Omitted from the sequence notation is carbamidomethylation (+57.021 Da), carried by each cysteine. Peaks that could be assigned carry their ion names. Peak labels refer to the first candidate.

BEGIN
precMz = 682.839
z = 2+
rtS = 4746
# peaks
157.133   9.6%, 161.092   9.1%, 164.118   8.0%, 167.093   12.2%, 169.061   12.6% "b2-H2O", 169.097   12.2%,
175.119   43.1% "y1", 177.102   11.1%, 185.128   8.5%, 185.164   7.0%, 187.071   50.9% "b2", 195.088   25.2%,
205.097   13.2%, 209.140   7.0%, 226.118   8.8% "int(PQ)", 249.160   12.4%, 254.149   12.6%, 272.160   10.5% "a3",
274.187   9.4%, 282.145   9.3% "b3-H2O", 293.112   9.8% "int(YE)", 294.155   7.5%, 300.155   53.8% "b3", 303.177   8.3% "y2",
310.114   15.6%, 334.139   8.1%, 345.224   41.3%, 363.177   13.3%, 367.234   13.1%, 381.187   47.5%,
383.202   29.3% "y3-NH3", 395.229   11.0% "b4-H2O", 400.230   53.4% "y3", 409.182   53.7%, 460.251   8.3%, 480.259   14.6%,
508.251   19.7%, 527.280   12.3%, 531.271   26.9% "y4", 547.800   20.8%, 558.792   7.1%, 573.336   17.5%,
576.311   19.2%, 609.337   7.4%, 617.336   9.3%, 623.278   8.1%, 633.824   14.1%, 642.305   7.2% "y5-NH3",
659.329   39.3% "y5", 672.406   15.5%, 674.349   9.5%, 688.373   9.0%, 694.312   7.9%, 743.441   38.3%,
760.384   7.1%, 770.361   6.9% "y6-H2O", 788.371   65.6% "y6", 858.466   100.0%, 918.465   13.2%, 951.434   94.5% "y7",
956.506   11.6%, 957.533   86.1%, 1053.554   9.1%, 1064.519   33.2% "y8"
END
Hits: {"EGLLYEQMPQR isolated at M+1": "90%"}
Modified residues: none
Calculated monoisotopic mass: 1362.6602 Da
Intensity explained: 41%
Backbone bonds with an ion: 9 of 10
Observed mass: 1363.663 Da (M+1 peak)
Order taken from the database: E1-G2
Probable co-eluting peptide: VDGHVDAVLDAVR/2 at m/z 683.36, with y2 = 274.187, y3 = 345.224, b4 = 409.182, y4 = 460.251, b5 = 508.251, y5 = 573.336, b6 = 623.278, y6 = 672.406, b7 = 694.312, y7 = 743.441, y8 = 858.466, y9 = 957.533

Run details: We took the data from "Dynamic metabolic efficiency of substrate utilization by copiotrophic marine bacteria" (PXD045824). The study's record names Alteromonas macleodii and Ruegeria pomeroyi DSS-3. Sample details: strain: DSS-3; material: cells; medium: acetate. The protein sample was treated with trypsin for digestion. Analysis was carried out on Orbitrap Fusion.